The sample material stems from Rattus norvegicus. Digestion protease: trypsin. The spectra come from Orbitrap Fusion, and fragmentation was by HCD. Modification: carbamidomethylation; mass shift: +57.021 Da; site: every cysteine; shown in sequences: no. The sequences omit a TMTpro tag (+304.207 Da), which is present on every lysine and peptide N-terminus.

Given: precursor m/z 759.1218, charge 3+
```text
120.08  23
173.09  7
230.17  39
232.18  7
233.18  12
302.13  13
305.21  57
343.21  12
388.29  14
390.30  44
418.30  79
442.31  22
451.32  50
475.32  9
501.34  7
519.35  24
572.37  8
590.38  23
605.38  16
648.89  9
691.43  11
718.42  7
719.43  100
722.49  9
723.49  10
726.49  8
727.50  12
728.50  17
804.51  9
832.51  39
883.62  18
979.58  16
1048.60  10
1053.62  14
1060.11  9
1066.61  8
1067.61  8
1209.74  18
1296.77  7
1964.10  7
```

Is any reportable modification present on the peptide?
No, none to report.

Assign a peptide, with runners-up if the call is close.
ITAEIFSPNDKK 0.99

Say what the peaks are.
ion	m/z
y1	451.32
y2	883.62
y2++	442.31
y5	1209.74
y5++	605.38
y6	1296.77
y6++	648.89
b1	418.30
b2	519.35
b3	590.38
b4	719.43
b5	832.51
b6	979.58
b7	1066.61
b2-H2O	501.34
b3-H2O	572.37
b7-H2O	1048.60
a1	390.30
a4	691.43
a5	804.51
TA internal	173.09
TAE internal	302.13
imm. F	120.08
cleaved tag	305.21
b7 isotope	1067.61

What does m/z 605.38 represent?
The identity of the m/z 605.38 peak is y5++: the last 5 residues (PNDKK), charge 2+.

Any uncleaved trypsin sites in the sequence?
1 found, after K11.